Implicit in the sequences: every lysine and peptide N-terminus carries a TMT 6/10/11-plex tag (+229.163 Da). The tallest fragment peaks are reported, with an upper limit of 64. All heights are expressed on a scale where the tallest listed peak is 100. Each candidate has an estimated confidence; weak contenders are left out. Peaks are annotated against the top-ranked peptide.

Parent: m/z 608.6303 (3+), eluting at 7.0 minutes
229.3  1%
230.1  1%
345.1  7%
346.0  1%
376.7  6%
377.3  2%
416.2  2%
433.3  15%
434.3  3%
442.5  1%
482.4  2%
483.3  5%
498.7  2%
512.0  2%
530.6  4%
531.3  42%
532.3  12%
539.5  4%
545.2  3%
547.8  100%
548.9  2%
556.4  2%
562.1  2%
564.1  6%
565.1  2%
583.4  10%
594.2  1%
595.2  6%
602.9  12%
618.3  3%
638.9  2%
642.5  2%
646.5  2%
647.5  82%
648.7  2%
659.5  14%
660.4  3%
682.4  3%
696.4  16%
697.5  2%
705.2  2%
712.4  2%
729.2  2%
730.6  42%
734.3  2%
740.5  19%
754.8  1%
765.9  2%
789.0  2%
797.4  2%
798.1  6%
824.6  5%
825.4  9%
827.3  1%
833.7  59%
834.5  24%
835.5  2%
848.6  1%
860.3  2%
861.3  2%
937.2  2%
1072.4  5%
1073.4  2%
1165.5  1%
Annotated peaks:
- y2 +GK, 433.3
- y4 +PE, 659.5
- y5 +A, 730.6
- y10++, 647.5
- y11++ +D, 705.2
- y12++ +A, 740.5
- b1 +D, 345.1
- b3 +AD, 531.3
- b4 +S, 618.3
- b8++, 547.8
- b9++ +A, 583.4
- y4-NH3, 642.5
- prec-H2O+++, 602.9
- b3 iso1, 532.3
- y4 iso1, 660.4
Best hit: DADSQNPDAPEGK and a sodium ion in place of a proton (+21.982 Da), position not fixed by the fragments
ID confidence: fairly high, 90%
Source protein: Coatomer subunit alpha (COPA, P53621) | Position in protein: 399-411 | Neutral mass: 1822.869 Da

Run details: Species sampled: Homo sapiens. Conditions of this sample: material: nuclear lysate; extract: streptavidin enrichment of biotin-tagged chromatin proteins. Digested with trypsin. Fragmentation: CID; instrument: LTQ Orbitrap. Fragment masses are of low resolution, good to about 0.5 m/z.